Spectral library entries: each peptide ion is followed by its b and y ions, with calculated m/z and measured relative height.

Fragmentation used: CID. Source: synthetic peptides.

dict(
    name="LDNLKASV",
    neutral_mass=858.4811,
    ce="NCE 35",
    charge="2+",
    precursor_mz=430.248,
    ions=[
    (202.629, 0.01, "y4++"),
    (205.118, 0.08, "y2"),
    (229.118, 0.46, "b2"),
    (276.155, 0.06, "y3"),
    (316.192, 0.04, "y6++"),
    (343.161, 0.15, "b3"),
    (371.708, 0.06, "b7++"),
    (373.706, 0.01, "y7++"),
    (404.250, 0.38, "y4"),
    (456.245, 0.14, "b4"),
    (517.334, 0.19, "y5"),
    (584.340, 0.04, "b5"),
    (631.377, 1.00, "y6"),
    (655.377, 0.09, "b6"),
    (742.409, 0.22, "b7"),
    (746.404, 0.23, "y7")
]
)

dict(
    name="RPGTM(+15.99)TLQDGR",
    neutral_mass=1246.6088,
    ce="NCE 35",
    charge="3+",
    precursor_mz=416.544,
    ions=[
    (232.140, 0.10, "y2"),
    (238.117, 0.03, "y4++"),
    (254.161, 0.05, "b2"),
    (280.136, 0.02, "b5++"),
    (294.659, 0.02, "y5++"),
    (330.660, 0.08, "b6++"),
    (345.182, 0.02, "y6++"),
    (347.167, 0.16, "y3"),
    (387.202, 0.55, "b7++"),
    (451.232, 0.15, "b8++"),
    (475.226, 1.00, "y4"),
    (497.735, 0.03, "y9++"),
    (508.745, 0.04, "b9++"),
    (559.266, 0.02, "b5"),
    (588.310, 0.04, "y5"),
    (660.313, 0.08, "b6"),
    (689.358, 0.03, "y6"),
    (773.397, 0.02, "b7")
]
)

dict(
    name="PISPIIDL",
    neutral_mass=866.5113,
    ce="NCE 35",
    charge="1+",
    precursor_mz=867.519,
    ions=[
    (298.176, 0.16, "b3"),
    (360.213, 0.06, "y3"),
    (395.229, 0.04, "b4"),
    (473.297, 0.02, "y4"),
    (508.313, 0.29, "b5"),
    (570.350, 1.00, "y5"),
    (621.397, 0.70, "b6"),
    (657.382, 0.44, "y6"),
    (736.424, 0.64, "b7")
]
)

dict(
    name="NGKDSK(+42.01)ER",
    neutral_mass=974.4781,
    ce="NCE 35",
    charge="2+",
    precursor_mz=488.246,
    ions=[
    (172.072, 0.01, "b2"),
    (175.119, 0.06, "y1"),
    (300.167, 0.05, "b3"),
    (304.162, 0.06, "y2"),
    (401.190, 0.02, "b7++"),
    (402.714, 0.47, "y6++"),
    (415.194, 0.13, "b4"),
    (431.225, 0.37, "y7++"),
    (474.267, 0.11, "y3"),
    (502.226, 0.01, "b5"),
    (561.299, 0.39, "y4"),
    (672.331, 0.03, "b6"),
    (676.326, 1.00, "y5"),
    (801.374, 0.07, "b7"),
    (804.421, 0.05, "y6"),
    (861.442, 0.02, "y7")
]
)

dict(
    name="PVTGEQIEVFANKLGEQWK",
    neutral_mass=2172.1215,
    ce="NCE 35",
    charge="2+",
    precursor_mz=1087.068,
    ions=[
    (333.192, 0.07, "y2"),
    (355.198, 0.02, "b4"),
    (461.251, 0.08, "y3"),
    (484.240, 0.18, "b5"),
    (590.293, 0.06, "y4"),
    (610.825, 0.01, "y10++"),
    (612.299, 0.24, "b6"),
    (647.315, 0.40, "y5"),
    (707.372, 0.10, "b13++"),
    (724.880, 0.04, "y12++"),
    (725.383, 0.25, "b7"),
    (760.399, 0.38, "y6"),
    (781.422, 0.02, "y13++"),
    (792.425, 0.01, "b15++"),
    (845.452, 0.08, "y14++"),
    (854.425, 0.37, "b8"),
    (856.946, 0.11, "b16++"),
    (888.494, 0.26, "y7"),
    (909.973, 0.05, "y15++"),
    (920.976, 0.08, "b17++"),
    (938.484, 0.24, "y16++"),
    (953.494, 0.41, "b9"),
    (989.007, 0.87, "y17++"),
    (1002.537, 0.42, "y8"),
    (1014.015, 0.07, "b18++"),
    (1038.542, 0.12, "y18++"),
    (1073.574, 0.44, "y9"),
    (1100.562, 0.11, "b10"),
    (1171.599, 0.12, "b11"),
    (1220.642, 1.00, "y10"),
    (1285.642, 0.08, "b12"),
    (1319.711, 0.53, "y11"),
    (1413.737, 0.12, "b13"),
    (1448.753, 0.63, "y12"),
    (1526.821, 0.21, "b14"),
    (1561.837, 0.24, "y13"),
    (1583.843, 0.06, "b15"),
    (1689.896, 0.11, "y14"),
    (1712.885, 0.17, "b16"),
    (1818.938, 0.02, "y15"),
    (1840.944, 0.08, "b17"),
    (1875.960, 0.02, "y16"),
    (1977.008, 0.02, "y17")
]
)

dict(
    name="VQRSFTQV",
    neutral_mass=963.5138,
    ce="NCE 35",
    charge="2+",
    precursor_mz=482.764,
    ions=[
    (228.134, 0.18, "b2"),
    (246.145, 0.07, "y2"),
    (347.193, 0.09, "y3"),
    (360.195, 0.09, "b6++"),
    (369.201, 0.08, "y6++"),
    (384.235, 0.11, "b3"),
    (424.225, 1.00, "b7++"),
    (433.230, 0.08, "y7++"),
    (471.267, 0.03, "b4"),
    (581.293, 0.05, "y5"),
    (618.336, 0.16, "b5"),
    (719.383, 0.25, "b6"),
    (737.394, 0.21, "y6"),
    (847.442, 0.18, "b7"),
    (865.453, 0.03, "y7")
]
)

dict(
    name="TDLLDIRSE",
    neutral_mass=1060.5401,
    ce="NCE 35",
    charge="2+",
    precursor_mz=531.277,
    ions=[
    (217.082, 0.15, "b2"),
    (235.092, 0.11, "y2"),
    (330.166, 0.45, "b3"),
    (391.194, 0.28, "y3"),
    (414.235, 0.02, "b7++"),
    (423.240, 0.15, "y7++"),
    (443.250, 0.33, "b4"),
    (457.751, 0.08, "b8++"),
    (480.753, 0.02, "y8++"),
    (504.278, 0.32, "y4"),
    (558.277, 0.17, "b5"),
    (619.305, 1.00, "y5"),
    (671.361, 0.12, "b6"),
    (732.389, 0.52, "y6"),
    (827.462, 0.17, "b7"),
    (845.473, 0.33, "y7"),
    (914.494, 0.06, "b8")
]
)

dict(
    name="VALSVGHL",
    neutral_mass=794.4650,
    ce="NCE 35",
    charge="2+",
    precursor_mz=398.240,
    ions=[
    (132.102, 0.01, "y1"),
    (171.113, 0.39, "b2"),
    (269.161, 0.01, "y2"),
    (284.197, 0.16, "b3"),
    (313.187, 0.19, "y6++"),
    (326.182, 0.16, "y3"),
    (332.692, 0.05, "b7++"),
    (371.229, 0.08, "b4"),
    (425.251, 0.14, "y4"),
    (470.297, 0.07, "b5"),
    (512.283, 0.43, "y5"),
    (625.367, 1.00, "y6"),
    (664.378, 0.02, "b7"),
    (696.404, 0.10, "y7")
]
)